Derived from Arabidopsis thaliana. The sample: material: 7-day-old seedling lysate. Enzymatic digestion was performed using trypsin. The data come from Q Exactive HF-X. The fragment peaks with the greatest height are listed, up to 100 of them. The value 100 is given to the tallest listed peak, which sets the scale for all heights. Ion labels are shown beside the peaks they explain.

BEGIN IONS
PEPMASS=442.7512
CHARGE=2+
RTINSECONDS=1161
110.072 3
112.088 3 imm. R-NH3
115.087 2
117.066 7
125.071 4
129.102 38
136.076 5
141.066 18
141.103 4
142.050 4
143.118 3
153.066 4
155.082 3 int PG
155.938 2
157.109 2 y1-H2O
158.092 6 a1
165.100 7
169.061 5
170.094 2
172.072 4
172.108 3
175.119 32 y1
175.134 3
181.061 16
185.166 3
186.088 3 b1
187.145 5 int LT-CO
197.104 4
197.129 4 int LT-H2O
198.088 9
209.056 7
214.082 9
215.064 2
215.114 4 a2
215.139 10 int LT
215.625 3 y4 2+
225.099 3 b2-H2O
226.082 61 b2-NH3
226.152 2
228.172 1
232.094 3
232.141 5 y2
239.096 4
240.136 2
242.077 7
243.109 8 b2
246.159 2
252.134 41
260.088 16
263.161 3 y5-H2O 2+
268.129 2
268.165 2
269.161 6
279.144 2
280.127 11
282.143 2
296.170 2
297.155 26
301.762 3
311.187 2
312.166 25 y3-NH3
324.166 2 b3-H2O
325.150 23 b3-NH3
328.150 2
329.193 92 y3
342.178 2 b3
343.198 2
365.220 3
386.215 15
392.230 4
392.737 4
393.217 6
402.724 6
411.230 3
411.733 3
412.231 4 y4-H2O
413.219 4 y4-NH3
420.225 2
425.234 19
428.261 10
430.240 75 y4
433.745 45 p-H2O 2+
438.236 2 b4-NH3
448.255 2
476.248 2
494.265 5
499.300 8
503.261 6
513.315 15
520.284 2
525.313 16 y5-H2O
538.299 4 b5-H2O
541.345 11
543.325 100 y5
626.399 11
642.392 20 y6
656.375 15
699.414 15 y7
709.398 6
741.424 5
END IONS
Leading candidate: [Carbamidomethyl]-QGVLTPGR
Assignment confidence: tentative, 60%
Lower-ranked matches: something else (tentative, 40%)
Precursor neutral mass: 883.488 Da